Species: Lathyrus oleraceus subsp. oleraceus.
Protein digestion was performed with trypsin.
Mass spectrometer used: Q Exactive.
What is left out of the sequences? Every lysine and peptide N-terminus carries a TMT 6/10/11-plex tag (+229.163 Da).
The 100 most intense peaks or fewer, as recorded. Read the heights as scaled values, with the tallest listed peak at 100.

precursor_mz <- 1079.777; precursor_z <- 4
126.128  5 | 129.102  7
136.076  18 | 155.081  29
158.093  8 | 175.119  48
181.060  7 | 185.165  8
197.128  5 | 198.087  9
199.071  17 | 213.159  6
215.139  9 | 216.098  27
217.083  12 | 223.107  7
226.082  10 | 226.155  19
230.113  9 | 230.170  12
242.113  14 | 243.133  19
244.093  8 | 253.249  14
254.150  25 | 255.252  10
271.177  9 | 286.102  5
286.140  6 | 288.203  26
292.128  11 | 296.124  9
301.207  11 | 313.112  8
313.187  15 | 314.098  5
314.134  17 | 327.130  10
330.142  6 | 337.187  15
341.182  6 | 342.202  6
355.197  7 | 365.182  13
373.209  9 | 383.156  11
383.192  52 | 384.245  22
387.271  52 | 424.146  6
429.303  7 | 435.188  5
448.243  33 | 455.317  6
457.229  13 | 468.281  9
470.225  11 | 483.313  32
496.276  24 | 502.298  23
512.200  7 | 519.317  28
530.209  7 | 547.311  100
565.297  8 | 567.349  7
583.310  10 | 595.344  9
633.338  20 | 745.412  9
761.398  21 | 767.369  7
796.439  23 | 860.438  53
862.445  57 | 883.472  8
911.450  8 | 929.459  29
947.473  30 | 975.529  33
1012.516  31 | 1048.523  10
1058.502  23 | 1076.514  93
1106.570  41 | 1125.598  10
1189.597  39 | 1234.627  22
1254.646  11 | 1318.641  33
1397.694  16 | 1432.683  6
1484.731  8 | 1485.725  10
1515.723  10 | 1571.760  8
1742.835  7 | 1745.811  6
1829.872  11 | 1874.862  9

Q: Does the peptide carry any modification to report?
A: Yes. On the peptide: oxidation on M2.

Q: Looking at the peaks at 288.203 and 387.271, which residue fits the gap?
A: That is a gap of 99.068, so it matches valine (V) (residue mass 99.068).

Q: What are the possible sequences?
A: AM(+15.99)VPTDSEIENTNISPGVELVESSSSYQMLTQMDVLR (prob. 0.99)

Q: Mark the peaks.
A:
y1 +R 175.12
y2 +L 288.20
y3 +V 387.27
y4 +D 502.30
y5 +M 633.34
y6 +Q 761.40
y7 +T 862.45
y8 +L 975.53
y9 +M 1106.57
y10 +Q 1234.63
y11 +Y 1397.69
y12 +S 1484.73
y13 +S 1571.76
y15 +SS 1745.81
y16 +E 1874.86
b1 +A 301.21
b2 +M(+15.99) 448.24
b3 +V 547.31
b5 +PT 745.41
b6 +D 860.44
b7 +S 947.47
b8 +E 1076.51
b9 +I 1189.60
b10 +E 1318.64
b11 +N 1432.68
y1-17 158.09
y2-17 271.18
b2-64 384.25
b3-64 483.31
b6-64 796.44
b7-64 883.47
b7-18 929.46
b8-64 1012.52
b8-18 1058.50
b9-64 1125.60
b10-64 1254.65
b12-18 1515.72
b14-18 1742.84
b15-18 1829.87
a3 519.32
a8 1048.52
internal-PG 155.08
internal-LV-28 185.17
internal-VP 197.13
internal-NT-18 198.09
internal-TD-18 199.07
internal-LV 213.16
internal-LT 215.14
internal-NT 216.10
internal-TD 217.08
internal-EN-18 226.08
internal-TQ 230.11
internal-SPG 242.11
internal-EI 243.13
internal-EN 244.09
internal-PGV 254.15
internal-GVE 286.14
internal-YQ 292.13
internal-PTD-18 296.12
internal-PTD 314.13
internal-NTN 330.14
internal-SPGV 341.18
internal-VEL 342.20
internal-ISPG 355.20
internal-PGVE 383.19
internal-PGVEL 496.28
internal-PTDSE 530.21
internal-PGVELV 595.34
imm. Y 136.08
whole tag 230.17
tag reporter 126.13
y12 M+1 1485.73